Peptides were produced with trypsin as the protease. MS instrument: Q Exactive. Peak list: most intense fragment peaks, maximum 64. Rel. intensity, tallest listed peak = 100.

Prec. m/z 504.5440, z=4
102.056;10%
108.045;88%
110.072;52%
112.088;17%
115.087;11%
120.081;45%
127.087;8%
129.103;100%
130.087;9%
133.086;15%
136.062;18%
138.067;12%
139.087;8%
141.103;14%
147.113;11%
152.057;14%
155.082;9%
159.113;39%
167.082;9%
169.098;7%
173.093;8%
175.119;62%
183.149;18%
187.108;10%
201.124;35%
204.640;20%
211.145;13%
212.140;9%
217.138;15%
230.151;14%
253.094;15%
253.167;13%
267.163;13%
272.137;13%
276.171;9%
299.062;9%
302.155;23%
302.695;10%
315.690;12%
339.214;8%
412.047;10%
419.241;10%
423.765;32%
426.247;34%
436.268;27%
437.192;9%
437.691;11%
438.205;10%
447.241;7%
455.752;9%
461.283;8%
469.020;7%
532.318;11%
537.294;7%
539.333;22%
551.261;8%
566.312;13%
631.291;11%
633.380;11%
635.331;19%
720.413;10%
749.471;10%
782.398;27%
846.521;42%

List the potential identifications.
LRS[Phospho]PPPIVTKPPILGPPR [secure, 99%]

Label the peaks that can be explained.
ion	m/z
immonium R-NH3	112.088
b2-NH3++	127.087
y1	175.119
b2-NH3	253.167
b5-H3PO4++	267.163
b6-H3PO4++	315.690
b3-H3PO4	339.214
y8++	423.765
y4	426.247
b4-H3PO4	436.268
b3	437.192
y5	539.333
b5	631.291
y7	749.471
y8	846.521